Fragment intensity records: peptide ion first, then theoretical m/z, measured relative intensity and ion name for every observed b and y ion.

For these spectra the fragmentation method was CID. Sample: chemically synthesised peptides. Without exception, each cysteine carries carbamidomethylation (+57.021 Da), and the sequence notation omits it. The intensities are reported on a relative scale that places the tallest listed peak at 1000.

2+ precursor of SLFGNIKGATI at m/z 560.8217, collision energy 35
* 201.123=114 [b2]
* 233.150=127 [y2]
* 245.155=13 [y5^2]
* 348.192=76 [b3]
* 358.719=38 [y7^2]
* 361.208=25 [y4]
* 387.229=76 [y8^2]
* 405.213=51 [b4]
* 444.751=25 [b9^2]
* 460.764=519 [y9^2]
* 489.303=139 [y5]
* 495.274=1000 [b10^2]
* 517.306=63 [y10^2]
* 519.256=25 [b5]
* 602.387=51 [y6]
* 632.340=63 [b6]
* 716.430=63 [y7]
* 760.435=25 [b7]
* 773.452=190 [y8]
* 888.494=152 [b9]
* 920.520=279 [y9]
* 989.541=165 [b10]

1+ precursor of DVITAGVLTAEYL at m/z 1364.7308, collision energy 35
* 596.293=10 [y5]
* 656.361=90 [b7]
* 709.377=40 [y6]
* 769.445=130 [b8]
* 808.445=20 [y7]
* 865.467=20 [y8]
* 870.493=150 [b9]
* 936.504=20 [y9]
* 941.530=120 [b10]
* 1037.551=60 [y10]
* 1070.573=680 [b11]
* 1150.635=30 [y11]
* 1233.636=1000 [b12]

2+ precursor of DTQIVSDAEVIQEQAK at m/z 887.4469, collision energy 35
* 345.140=130 [b3]
* 346.208=100 [y3]
* 458.225=350 [b4]
* 475.251=310 [y4]
* 557.293=340 [b5]
* 603.310=910 [y5]
* 609.304=20 [y11^2]
* 644.325=110 [b6]
* 715.380=30 [y13^2]
* 716.394=800 [y6]
* 759.352=60 [b7]
* 779.410=110 [y14^2]
* 815.462=470 [y7]
* 830.389=260 [b8]
* 944.505=350 [y8]
* 959.432=330 [b9]
* 1015.542=190 [y9]
* 1058.500=680 [b10]
* 1130.569=290 [y10]
* 1171.584=720 [b11]
* 1217.601=1000 [y11]
* 1299.643=260 [b12]
* 1316.669=370 [y12]
* 1428.685=140 [b13]
* 1429.753=210 [y13]
* 1556.744=100 [b14]
* 1557.812=100 [y14]
* 1627.781=130 [b15]